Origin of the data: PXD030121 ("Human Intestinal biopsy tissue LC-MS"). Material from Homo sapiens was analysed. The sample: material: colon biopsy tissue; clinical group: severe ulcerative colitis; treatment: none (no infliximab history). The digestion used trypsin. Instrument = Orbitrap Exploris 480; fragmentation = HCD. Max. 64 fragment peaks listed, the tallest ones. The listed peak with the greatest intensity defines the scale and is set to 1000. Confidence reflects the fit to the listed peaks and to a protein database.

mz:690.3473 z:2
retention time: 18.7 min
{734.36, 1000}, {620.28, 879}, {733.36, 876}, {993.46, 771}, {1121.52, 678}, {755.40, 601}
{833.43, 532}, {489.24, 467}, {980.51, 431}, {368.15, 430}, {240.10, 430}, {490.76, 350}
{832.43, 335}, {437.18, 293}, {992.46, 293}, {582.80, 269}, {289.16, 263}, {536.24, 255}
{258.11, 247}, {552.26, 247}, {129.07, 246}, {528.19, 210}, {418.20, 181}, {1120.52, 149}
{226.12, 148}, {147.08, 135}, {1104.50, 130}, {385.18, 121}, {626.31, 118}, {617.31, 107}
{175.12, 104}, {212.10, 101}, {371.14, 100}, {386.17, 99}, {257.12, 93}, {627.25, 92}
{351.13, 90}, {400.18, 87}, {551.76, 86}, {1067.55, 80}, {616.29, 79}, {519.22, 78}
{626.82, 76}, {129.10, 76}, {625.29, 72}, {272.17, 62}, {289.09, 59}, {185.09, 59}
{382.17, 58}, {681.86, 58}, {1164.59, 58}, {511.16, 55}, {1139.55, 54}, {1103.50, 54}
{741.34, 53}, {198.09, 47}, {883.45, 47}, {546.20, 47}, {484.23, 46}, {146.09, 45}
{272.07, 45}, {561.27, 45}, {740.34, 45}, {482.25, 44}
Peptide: AGSPSPQPSGELPR (99%)
Chemical formula: C58H94N18O21
Calculated monoisotopic mass: 1378.6841 Da
Mass error: -2.9 ppm
Order not fixed by the main ion series: A1-G2, P8-L12
Ions assigned: 175.12 is y1 +R, 272.17 is y2 +P, 755.40 is y7, 883.45 is y8 +Q, 980.51 is y9 +P, 490.76 is y9^2, 1067.55 is y10 +S, 1164.59 is y11 +P, 582.80 is y11^2, 626.31 is y12^2 +S, 129.07 is b2 +AG, 400.18 is b5 +SPS, 625.29 is b7 +PQ, 482.25 is y9-NH3^2, 617.31 is y12-H2O^2, 198.09 is b3-H2O, 382.17 is b5-H2O
Probably mixed in: EQQC(+57.02)VIMAENR, charge 2, m/z 689.31; its peaks: 258.11 is b2, 289.16 is y2, 418.20 is y3, 489.24 is y4, 620.28 is y5, 733.36 is y6, 832.43 is y7, 992.46 is y8, 1120.52 is y9